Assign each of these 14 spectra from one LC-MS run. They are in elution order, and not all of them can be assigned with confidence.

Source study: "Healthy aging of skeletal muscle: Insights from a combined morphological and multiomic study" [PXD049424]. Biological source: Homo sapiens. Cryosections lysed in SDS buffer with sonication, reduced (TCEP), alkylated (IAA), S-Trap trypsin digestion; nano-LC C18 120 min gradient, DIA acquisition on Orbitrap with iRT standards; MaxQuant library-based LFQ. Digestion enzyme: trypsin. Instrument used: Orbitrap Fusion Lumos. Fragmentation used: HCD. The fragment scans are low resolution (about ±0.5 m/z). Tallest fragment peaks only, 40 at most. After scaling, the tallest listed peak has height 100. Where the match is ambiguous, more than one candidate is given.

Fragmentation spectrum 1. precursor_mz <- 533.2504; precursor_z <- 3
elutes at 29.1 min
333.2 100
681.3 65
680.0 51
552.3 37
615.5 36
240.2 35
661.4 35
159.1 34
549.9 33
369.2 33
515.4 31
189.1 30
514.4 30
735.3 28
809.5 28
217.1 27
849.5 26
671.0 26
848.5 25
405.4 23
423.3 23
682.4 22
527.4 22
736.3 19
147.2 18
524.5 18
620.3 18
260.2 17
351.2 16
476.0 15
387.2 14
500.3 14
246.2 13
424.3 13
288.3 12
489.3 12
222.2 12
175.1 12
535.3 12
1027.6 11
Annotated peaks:
- y1, 175.1
- y3, 423.3
- y4, 552.3
- y5, 681.3
- y6, 809.5
- y6 2+, 405.4
- y8, 1027.6
- y8 2+, 514.4
- y9 2+, 549.9
- y10 2+, 615.5
- y11 2+, 680.0
- b2, 240.2
- b3, 369.2
- b4, 500.3
- y4-NH3, 535.3
- y11-H2O 2+, 671.0
- b2-H2O, 222.2
- b3-H2O, 351.2
- y12-NH3 2+ or y12-H2O 2+, 735.3
- p-H2O 3+, 527.4
- y5 isotope, 682.4
Candidate sequences:
- E[-18.0106]KEMASMKEEFTR, probability 65%
- EKE[-18.0106]MASMKEEFTR, probability 25%
Too few site-determining ions to place the modification firmly.
Taxon: Homo sapiens

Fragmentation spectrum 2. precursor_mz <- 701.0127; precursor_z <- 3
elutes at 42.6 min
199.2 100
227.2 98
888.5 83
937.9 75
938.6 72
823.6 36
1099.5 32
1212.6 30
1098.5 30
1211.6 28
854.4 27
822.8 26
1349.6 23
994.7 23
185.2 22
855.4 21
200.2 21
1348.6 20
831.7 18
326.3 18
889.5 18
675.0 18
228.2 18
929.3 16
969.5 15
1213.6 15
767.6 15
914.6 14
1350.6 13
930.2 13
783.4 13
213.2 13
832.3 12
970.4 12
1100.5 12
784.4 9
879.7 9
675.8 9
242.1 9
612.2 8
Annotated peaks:
- y4, 612.2
- y6, 784.4
- y7, 855.4
- y8, 970.4
- y9, 1099.5
- y10, 1212.6
- y11, 1349.6
- y14 2+, 832.3
- y15 2+, 888.5
- y16 2+, 937.9
- y17 2+, 994.7
- b2, 227.2
- b3, 326.3
- a2, 199.2
- y9 isotope, 1100.5
- y10 isotope, 1213.6
- y11 isotope, 1350.6
Candidate sequences:
- ILVIQNAHLEDAGN[+0.9840]YNC[+57.0215]R, probability 50%
- ILVIQN[+0.9840]AHLEDAGNYNC[+57.0215]R, probability 20%
- ILVIQ[+0.9840]NAHLEDAGNYNC[+57.0215]R, probability 15%
Too few site-determining ions to place the modification firmly.
Taxon: Homo sapiens

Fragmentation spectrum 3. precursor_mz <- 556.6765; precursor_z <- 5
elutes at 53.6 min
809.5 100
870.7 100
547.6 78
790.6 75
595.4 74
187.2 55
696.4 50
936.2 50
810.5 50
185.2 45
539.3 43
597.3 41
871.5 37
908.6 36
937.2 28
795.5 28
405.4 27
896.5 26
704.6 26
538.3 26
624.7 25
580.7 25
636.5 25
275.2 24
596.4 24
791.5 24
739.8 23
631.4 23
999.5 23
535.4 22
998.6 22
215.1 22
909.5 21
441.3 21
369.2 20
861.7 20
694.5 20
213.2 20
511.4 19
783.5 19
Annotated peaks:
- y2, 275.2
- y4, 535.4
- y5, 636.5
- y11 2+, 704.6
- y12 2+, 739.8
- y13 2+, 790.6
- y14 2+, 870.7
- y14 3+, 580.7
- y15 2+, 936.2
- y15 3+, 624.7
- b2, 213.2
- b3, 369.2
- b5, 595.4
- b6, 694.5
- b7, 809.5
- b7 2+, 405.4
- b8, 908.6
- y14-H2O 2+, 861.7
- b17-H2O 2+, 998.6
- a2 or b3 2+, 185.2
- b5 isotope, 596.4
- b7 isotope, 810.5
- b8 isotope, 909.5
Candidate sequences:
- LVRPEVDVMC[+57.0215]TAFHDNEETFLKK at M+1, probability 65%
- LVRPEVDVMC[+57.0215]TAFHDN[+0.9840]EETFLKK, probability 20%
Taxon: Homo sapiens

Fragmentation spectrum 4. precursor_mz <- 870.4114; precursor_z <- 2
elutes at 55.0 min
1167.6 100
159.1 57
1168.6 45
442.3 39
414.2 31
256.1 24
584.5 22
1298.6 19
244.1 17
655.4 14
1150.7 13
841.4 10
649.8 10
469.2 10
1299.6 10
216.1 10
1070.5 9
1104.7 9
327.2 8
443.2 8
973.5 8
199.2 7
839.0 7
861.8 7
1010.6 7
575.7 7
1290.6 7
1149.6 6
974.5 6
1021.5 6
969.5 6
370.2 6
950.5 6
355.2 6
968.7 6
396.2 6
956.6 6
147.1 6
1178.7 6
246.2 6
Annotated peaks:
- y1, 147.1
- y3, 355.2
- y4, 469.2
- y6, 655.4
- y8, 841.4
- y9, 956.6
- y10, 1070.5
- y11, 1167.6
- y11 2+, 584.5
- y12, 1298.6
- y12 2+, 649.8
- b2, 199.2
- b3, 256.1
- b4, 442.3
- y11-H2O, 1149.6
- y11-NH3, 1150.7
- b9-NH3, 969.5
- a4, 414.2
- W immonium, 159.1
- b4 isotope, 443.2
- y11 isotope, 1168.6
- y12 isotope, 1299.6
Candidate sequences:
- [+27.9949]-GIGWMPNDSVSVNHAK, probability 90%
Precursor error: -0.8 ppm; Taxon: Homo sapiens

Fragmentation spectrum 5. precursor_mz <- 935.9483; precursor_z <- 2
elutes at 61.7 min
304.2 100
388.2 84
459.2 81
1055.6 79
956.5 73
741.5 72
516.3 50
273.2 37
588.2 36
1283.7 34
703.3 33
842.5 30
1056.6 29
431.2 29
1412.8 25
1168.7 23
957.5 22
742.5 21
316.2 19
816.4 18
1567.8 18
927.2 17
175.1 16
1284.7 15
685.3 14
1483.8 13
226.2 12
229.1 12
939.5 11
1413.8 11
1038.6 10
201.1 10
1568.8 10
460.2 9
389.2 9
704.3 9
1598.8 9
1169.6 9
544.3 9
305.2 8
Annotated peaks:
- y1, 175.1
- y2, 304.2
- y4, 516.3
- y6, 741.5
- y7, 842.5
- y8, 956.5
- y9, 1055.6
- y10, 1168.7
- y11, 1283.7
- y12, 1412.8
- y13, 1483.8
- y14, 1598.8
- b2, 273.2
- b3, 388.2
- b4, 459.2
- b5, 588.2
- b6, 703.3
- b7, 816.4
- b14, 1567.8
- y8-NH3, 939.5
- y9-NH3, 1038.6
- b6-H2O, 685.3
- a4, 431.2
- p-H2O 2+, 927.2
- b3 isotope, 389.2
- b4 isotope, 460.2
- b6 isotope, 704.3
- y8 isotope, 957.5
- y9 isotope, 1056.6
- y10 isotope, 1169.6
- y11 isotope, 1284.7
- y12 isotope, 1413.8
- b14 isotope, 1568.8
Candidate sequences:
- [+27.9949]-MLDAEDIVNTPKPDER, probability 90%
Precursor error: +2.2 ppm; Taxon: Homo sapiens

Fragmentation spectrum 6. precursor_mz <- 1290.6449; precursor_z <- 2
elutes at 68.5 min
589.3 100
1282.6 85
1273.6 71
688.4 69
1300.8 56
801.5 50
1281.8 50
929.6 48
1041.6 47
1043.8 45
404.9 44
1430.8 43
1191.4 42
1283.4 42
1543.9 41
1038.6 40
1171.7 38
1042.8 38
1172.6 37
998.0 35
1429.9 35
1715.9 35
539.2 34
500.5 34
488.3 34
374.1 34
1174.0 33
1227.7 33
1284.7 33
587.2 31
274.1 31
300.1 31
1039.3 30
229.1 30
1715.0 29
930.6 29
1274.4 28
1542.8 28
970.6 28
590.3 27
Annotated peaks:
- y3, 374.1
- y4, 488.3
- y5, 589.3
- y6, 688.4
- y7, 801.5
- y8, 929.6
- y10, 1171.7
- y11, 1300.8
- y12, 1429.9
- y13, 1542.8
- y15, 1715.0
- b3, 300.1
- b6, 587.2
- b10, 1038.6
- p-H2O 2+, 1281.8
- y5 isotope, 590.3
- y8 isotope, 930.6
- y15 isotope, 1715.9
Candidate sequences:
- AEVAESKC[+47.9847]GDLEEELKIVTNNLK, probability 80%

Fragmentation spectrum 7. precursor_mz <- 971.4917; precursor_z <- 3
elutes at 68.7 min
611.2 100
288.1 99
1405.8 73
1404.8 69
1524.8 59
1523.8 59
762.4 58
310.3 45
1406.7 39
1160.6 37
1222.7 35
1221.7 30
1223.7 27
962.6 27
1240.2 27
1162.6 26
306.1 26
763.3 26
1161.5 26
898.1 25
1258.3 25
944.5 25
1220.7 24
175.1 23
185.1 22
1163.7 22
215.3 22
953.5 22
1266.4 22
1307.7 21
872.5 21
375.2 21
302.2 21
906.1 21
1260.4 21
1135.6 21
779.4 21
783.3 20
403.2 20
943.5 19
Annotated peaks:
- y1, 175.1
- y2, 288.1
- y11, 1220.7
- y11 2+, 611.2
- y12, 1307.7
- y13, 1404.8
- b2, 215.3
- b18 2+, 943.5
- b3-H2O, 310.3
- b22-H2O 2+ or b22-NH3 2+, 1160.6
- y13 isotope, 1405.8
Candidate sequences:
- ITISTDAFEDTVTIPSPPTNVHASEIR at M+1, probability 25%
- ITISTDAFEDTVTIPSPPTN[+0.9840]VHASEIR, probability 20%
The extra dalton could be deamidation or an isotope peak.

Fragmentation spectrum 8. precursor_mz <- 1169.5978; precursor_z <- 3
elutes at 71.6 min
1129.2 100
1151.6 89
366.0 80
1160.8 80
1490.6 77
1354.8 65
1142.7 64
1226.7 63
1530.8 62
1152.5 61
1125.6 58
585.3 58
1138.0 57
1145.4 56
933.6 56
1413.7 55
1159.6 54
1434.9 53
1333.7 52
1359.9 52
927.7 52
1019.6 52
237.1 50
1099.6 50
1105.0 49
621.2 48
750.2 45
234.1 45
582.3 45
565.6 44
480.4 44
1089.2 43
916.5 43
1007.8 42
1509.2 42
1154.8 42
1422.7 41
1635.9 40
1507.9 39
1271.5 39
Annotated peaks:
- y2, 234.1
- y5, 585.3
- y10, 1159.6
- y29 2+, 1635.9
- b2, 237.1
- b3, 366.0
- b6, 621.2
- b7, 750.2
Candidate sequences:
- VHELAAEFISKPQNLEILEGEKAEFVC[+47.9847]SISK, probability 35%

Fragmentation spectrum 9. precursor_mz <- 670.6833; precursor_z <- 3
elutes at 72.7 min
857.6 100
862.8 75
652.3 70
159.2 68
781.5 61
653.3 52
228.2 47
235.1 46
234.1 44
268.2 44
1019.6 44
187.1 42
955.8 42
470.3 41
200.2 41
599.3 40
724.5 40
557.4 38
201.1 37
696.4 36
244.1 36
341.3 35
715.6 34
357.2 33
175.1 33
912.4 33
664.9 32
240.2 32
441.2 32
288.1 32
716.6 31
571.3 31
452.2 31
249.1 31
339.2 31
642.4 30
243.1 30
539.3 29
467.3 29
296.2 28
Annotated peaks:
- y2, 234.1
- y6, 696.4
- y9, 1019.6
- y13 2+, 781.5
- y14 2+, 862.8
- y15 2+, 912.4
- b2, 187.1
- p-H2O 3+, 664.9
- W immonium, 159.2
Candidate sequences:
- VSVYLQ[+0.9840]NWSHVLSYVSK, probability 50%
- VSVYLQN[+0.9840]WSHVLSYVSK, probability 45%
Too few site-determining ions to place the modification firmly.
Taxon: Homo sapiens

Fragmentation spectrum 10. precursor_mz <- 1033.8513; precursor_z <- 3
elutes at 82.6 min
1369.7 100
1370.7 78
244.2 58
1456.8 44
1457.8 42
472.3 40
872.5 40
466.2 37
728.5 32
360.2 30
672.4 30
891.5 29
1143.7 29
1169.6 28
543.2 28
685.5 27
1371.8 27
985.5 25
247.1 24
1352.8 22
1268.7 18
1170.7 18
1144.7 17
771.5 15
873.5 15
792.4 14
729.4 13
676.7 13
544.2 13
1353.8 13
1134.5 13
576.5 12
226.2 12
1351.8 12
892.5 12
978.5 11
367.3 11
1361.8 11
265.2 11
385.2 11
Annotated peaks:
- y2, 244.2
- y4, 472.3
- y5, 543.2
- y6, 672.4
- y7, 771.5
- y8, 872.5
- y9, 985.5
- y11, 1143.7
- y13, 1369.7
- y13 2+, 685.5
- y14, 1456.8
- b2, 265.2
- b7, 728.5
- b11, 1169.6
- b12, 1268.7
- b19 2+, 978.5
- y2-H2O, 226.2
- y13-H2O, 1351.8
- b2-H2O, 247.1
- b3-H2O, 360.2
- y5 isotope, 544.2
- b7 isotope, 729.4
- y8 isotope, 873.5
- y11 isotope, 1144.7
- b11 isotope, 1170.7
- y13 isotope, 1370.7
- y14 isotope, 1457.8
Candidate sequences:
- YTLPPGVDPTQVSSSLSPEGTLTVEAPMPK at M+1, probability 40%
- YTLPPGVDPTQ[+0.9840]VSSSLSPEGTLTVEAPMPK, probability 20%
The extra dalton could be deamidation or an isotope peak.

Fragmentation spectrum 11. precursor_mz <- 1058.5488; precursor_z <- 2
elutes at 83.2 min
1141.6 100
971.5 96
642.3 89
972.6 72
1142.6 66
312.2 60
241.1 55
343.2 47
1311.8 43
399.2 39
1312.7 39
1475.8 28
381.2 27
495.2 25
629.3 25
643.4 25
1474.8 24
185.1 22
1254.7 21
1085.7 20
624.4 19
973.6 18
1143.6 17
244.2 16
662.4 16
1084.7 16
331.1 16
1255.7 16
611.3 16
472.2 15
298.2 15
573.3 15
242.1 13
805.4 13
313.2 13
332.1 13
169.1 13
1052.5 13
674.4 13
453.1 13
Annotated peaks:
- y3, 343.2
- y4, 472.2
- y5, 573.3
- y6, 674.4
- y9, 971.5
- y10, 1084.7
- y11, 1141.6
- y12, 1254.7
- y13, 1311.8
- y14, 1474.8
- b2, 241.1
- b3, 312.2
- b4, 399.2
- b6, 642.3
- b7, 805.4
- b4-H2O, 381.2
- b5-H2O, 495.2
- b6-H2O, 624.4
- b6 isotope, 643.4
- y9 isotope, 972.6
- y11 isotope, 1142.6
- y12 isotope, 1255.7
- y13 isotope, 1312.7
Candidate sequences:
- [+27.9949]-VLASNEYGIGLPAETTEPVK, probability 90%
Precursor error: +4.5 ppm; Taxon: Homo sapiens

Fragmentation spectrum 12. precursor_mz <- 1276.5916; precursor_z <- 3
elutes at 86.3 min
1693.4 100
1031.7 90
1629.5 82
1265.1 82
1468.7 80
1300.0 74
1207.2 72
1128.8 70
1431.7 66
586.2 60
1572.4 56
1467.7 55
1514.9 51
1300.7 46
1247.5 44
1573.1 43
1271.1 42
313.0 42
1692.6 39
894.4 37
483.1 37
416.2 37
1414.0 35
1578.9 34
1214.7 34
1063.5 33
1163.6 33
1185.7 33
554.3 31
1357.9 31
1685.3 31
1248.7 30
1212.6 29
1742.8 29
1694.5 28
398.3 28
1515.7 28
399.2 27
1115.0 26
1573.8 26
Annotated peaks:
- y7, 894.4
- y8, 1031.7
- y10, 1247.5
- y12, 1467.7
- y19 2+, 1163.6
- y20 2+, 1207.2
- y21 2+, 1300.0
- y22 2+, 1357.9
- y23 2+, 1414.0
- y25 2+, 1514.9
- y26 2+, 1572.4
- y29 2+, 1692.6
- y29 3+, 1128.8
- y31 3+, 1185.7
- y32 3+, 1214.7
- b4-H2O, 313.0
- b6-H2O, 483.1
- b7-H2O, 554.3
- b13-NH3, 1212.6
Candidate sequences:
- EGSGIGAIDSNLDWSHN[+0.9840]FTNMLGYTDHQFTELTR, probability 45%
- EGSGIGAIDSNLDWSHNFTN[+0.9840]MLGYTDHQFTELTR, probability 40%
Too few site-determining ions to place the modification firmly.
Taxon: Homo sapiens

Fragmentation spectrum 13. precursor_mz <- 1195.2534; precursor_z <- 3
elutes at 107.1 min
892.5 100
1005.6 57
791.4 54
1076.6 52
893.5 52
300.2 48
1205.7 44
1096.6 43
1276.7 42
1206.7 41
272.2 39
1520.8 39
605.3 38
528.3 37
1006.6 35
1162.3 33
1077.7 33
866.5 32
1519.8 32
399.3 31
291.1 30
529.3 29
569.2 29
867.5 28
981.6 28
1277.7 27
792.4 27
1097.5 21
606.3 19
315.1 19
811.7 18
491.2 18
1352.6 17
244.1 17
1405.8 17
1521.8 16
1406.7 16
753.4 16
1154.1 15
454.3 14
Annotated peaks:
- y3, 291.1
- y6, 605.3
- y8, 791.4
- y9, 892.5
- y10, 1005.6
- y11, 1076.6
- y12, 1205.7
- y13, 1276.7
- y14, 1405.8
- y15, 1519.8
- b2, 300.2
- b3, 399.3
- b4, 528.3
- b6, 753.4
- b7, 866.5
- b9, 1096.6
- b14 2+, 811.7
- b20 2+, 1154.1
- a2, 272.2
- y5 or b8 2+, 491.2
- b8 or y19 2+, 981.6
- y6 isotope, 606.3
- y8 isotope, 792.4
- y9 isotope, 893.5
- y10 isotope, 1006.6
- y11 isotope, 1077.7
- b9 isotope, 1097.5
- y12 isotope, 1206.7
- y13 isotope, 1277.7
- y14 isotope, 1406.7
Candidate sequences:
- WLVEPQIDDPNSNLEEAINEAEAITSVNSLGSK at M+1, probability 75%
- WLVEPQIDDPNSNLEEAIN[+0.9840]EAEAITSVNSLGSK, probability 5%

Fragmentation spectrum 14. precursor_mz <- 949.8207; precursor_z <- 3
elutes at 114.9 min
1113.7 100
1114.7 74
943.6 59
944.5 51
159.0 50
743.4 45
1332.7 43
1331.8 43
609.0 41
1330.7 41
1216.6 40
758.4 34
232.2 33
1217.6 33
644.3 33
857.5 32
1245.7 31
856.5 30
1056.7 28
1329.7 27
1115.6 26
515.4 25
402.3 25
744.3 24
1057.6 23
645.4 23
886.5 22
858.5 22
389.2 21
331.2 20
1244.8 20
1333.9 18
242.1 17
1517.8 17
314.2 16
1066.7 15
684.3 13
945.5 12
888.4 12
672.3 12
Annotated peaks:
- y2, 232.2
- y3, 331.2
- y4, 402.3
- y5, 515.4
- y6, 644.3
- y7, 743.4
- y8, 856.5
- y9, 943.6
- y10, 1056.7
- y11, 1113.7
- y12, 1244.8
- y13, 1331.8
- y14, 1517.8
- b2, 242.1
- b8, 886.5
- b11, 1216.6
- b11 2+, 609.0
- b12, 1329.7
- b13 2+, 758.4
- y3-NH3, 314.2
- a6, 672.3
- W immonium, 159.0
- y7 isotope, 744.3
- y10 isotope, 1057.6
- y11 isotope, 1114.7
- b11 isotope, 1217.6
- y13 isotope, 1332.7
Candidate sequences:
- LQGTHYSVQSDIWSMGLSLVELAVGR at M+1, probability 90%
Taxon: Homo sapiens